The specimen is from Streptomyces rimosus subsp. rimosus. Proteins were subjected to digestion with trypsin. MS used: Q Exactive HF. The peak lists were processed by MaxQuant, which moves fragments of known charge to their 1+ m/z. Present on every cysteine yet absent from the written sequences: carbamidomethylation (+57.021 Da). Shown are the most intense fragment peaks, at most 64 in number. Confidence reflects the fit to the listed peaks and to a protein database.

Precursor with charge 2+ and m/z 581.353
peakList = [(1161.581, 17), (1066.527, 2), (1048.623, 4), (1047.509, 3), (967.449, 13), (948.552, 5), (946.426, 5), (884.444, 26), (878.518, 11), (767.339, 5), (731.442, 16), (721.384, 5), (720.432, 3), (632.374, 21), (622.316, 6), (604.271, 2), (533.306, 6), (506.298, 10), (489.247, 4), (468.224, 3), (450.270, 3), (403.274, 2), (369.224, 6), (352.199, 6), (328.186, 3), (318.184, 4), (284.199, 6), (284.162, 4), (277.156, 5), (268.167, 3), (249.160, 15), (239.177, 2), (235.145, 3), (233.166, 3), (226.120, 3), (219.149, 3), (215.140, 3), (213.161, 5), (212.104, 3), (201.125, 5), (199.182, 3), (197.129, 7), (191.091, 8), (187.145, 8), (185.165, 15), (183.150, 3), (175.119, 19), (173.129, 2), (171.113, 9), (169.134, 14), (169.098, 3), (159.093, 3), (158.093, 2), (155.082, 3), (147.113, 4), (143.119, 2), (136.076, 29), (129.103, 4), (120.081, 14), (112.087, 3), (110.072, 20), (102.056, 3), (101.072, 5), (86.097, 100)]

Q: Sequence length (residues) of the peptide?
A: Residue count: 11.

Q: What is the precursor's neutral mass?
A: 1160.691 Da, calculated as (m/z − 1.00728) × 2.

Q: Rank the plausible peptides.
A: IGLFVVSSLAR [99%]

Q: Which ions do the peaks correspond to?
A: 175.119 = y1; 533.306 = y5; 632.374 = y6; 731.442 = y7; 878.518 = y8; 1048.623 = y10; 171.113 = b2; 284.199 = b3; 158.093 = y1-NH3; 143.119 = a2; 318.184 = GLF internal; 86.097 = L/I immonium; 112.087 = R-NH3 immonium; 120.081 = F immonium

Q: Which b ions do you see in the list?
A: b2 and b3.

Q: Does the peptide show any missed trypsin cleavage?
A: None were missed.

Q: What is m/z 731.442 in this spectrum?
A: The ion at m/z 731.442 is y7, corresponding to the last 7 residues (VVSSLAR), charge 1+.